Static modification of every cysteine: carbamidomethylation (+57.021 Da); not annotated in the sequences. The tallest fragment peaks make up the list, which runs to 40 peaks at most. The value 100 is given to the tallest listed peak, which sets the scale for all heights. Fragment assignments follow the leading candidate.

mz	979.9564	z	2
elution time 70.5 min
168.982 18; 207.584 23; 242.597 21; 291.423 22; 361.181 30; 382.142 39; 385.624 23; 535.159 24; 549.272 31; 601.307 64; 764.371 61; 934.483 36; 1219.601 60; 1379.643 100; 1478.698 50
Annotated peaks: 382.142 is b3 | 601.307 is y6 | 764.371 is y7 | 934.483 is y9 | 1219.601 is y12 | 1379.643 is y13 | 1478.698 is y14
Proposed peptide: YAM[+15.9949]VVCGDIAVYPSGNAR
Est. probability: 90%
Other contenders: n/a
Modified residues: oxidation on M3
Formula: C84H131N23O27S2
Calculated monoisotopic mass: 1957.9026 Da
Matched intensity: 68%
Bond coverage: 7 of 17
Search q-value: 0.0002
Protein match: Hydroxymethylglutaryl-CoA synthase, mitochondrial (HMGCS2, P54868)
Location: 189-206
Precursor neutral mass: 1957.898 Da
Residues the ladder does not order: Y1-M3, G7-I9, A10-V11, P13-R18

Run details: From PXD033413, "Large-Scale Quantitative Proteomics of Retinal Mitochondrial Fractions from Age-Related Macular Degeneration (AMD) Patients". Sample organism: Homo sapiens. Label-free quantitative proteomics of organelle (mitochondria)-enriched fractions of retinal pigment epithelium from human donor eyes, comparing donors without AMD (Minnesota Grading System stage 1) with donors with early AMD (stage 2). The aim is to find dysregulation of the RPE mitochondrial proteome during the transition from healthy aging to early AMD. Recorded for this sample: material: retinal pigment epithelium, organelle-enriched fraction; clinical group: no AMD (Minnesota Grading System stage 1). Digested with trypsin. Acquired on Orbitrap Fusion Lumos.